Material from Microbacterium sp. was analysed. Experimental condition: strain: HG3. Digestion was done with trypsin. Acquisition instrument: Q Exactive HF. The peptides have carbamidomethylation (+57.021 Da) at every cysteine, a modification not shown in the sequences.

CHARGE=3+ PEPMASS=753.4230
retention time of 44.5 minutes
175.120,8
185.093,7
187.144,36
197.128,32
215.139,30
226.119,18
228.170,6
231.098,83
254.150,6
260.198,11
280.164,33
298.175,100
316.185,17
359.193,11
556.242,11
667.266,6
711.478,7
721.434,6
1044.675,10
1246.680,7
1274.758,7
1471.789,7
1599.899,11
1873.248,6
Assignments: 187.144 -> a2; 197.128 -> b2-H2O; 215.139 -> b2; 226.119 -> int. PQ; 228.170 -> int. VK; 231.098 -> y2; 298.175 -> b3-H2O; 316.185 -> b3; 359.193 -> y3; 1274.758 -> y11
First choice: ITTLPQGASDHRPILVTVKPD (prob. 90%)
PTMs: none | Calculated mass: 2257.2430 Da | Error: +1.8 ppm | Matched intensity: 71% | Residues whose order the peaks leave open: I1-T2, L4-D10, H11-V18, P20-D21